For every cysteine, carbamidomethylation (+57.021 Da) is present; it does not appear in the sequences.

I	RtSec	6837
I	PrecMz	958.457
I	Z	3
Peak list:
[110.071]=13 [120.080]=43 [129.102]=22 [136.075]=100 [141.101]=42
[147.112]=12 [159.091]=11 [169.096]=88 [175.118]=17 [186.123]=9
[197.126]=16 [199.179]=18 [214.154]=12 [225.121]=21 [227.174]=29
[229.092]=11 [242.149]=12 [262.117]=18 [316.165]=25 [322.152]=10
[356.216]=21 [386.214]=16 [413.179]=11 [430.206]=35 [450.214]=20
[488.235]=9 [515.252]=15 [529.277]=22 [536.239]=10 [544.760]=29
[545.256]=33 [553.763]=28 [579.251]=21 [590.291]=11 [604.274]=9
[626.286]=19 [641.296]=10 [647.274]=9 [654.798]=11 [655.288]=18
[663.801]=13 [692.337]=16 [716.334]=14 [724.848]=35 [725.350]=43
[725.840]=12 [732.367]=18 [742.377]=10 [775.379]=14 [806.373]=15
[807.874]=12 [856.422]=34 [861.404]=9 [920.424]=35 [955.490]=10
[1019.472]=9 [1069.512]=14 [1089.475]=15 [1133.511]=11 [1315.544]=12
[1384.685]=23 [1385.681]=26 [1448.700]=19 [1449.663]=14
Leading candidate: QLLDHAAENNYGVPAFNVNNLEQM[+15.9949]R (90%)
Chemical formula: C123H189N37O41S
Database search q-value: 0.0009
Neutral mass: 2872.349 Da
Order not fixed by the main ion series: Q1-L2, L3-N10, Y11-G12, P14-V18
Fragment annotation: 175.118: y1, 322.152: y2, 450.214: y3, 579.251: y4, 692.337: y5, 806.373: y6, 920.424: y7, 1448.700: y12, 724.848: y12^2, 242.149: b2, 553.763: b10^2, 663.801: b12^2, 386.214: y3-CH4SO, 515.252: y4-CH4SO, 742.377: y6-CH4SO, 856.422: y7-CH4SO, 955.490: y8-CH4SO, 1384.685: y12-CH4SO, 716.334: y12-NH3^2, 225.121: b2-NH3, 590.291: b5-NH3, 732.367: b7-NH3, 861.404: b8-NH3, 488.235: b9-NH3^2, 1089.475: b10-NH3, 544.760: b10-H2O^2, 545.256: b10-NH3^2, 626.286: b11-H2O^2, 654.798: b12-H2O^2, 655.288: b12-NH3^2, 214.154: a2, 141.101: internal PA-CO, 169.096: internal PA, 197.126: internal VP, 199.179: internal LL-CO, 227.174: internal LL, 229.092: internal NN, 262.117: internal FN, 316.165: internal PAF, 430.206: internal PAFN, 529.277: internal PAFNV, 110.071: imm(H), 120.080: imm(F), 136.075: imm(Y), 725.350: y12^2 13C, 1385.681: y12-CH4SO 13C

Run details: Proteins were cut into peptides with trypsin. Instrument and fragmentation method: Q Exactive, HCD.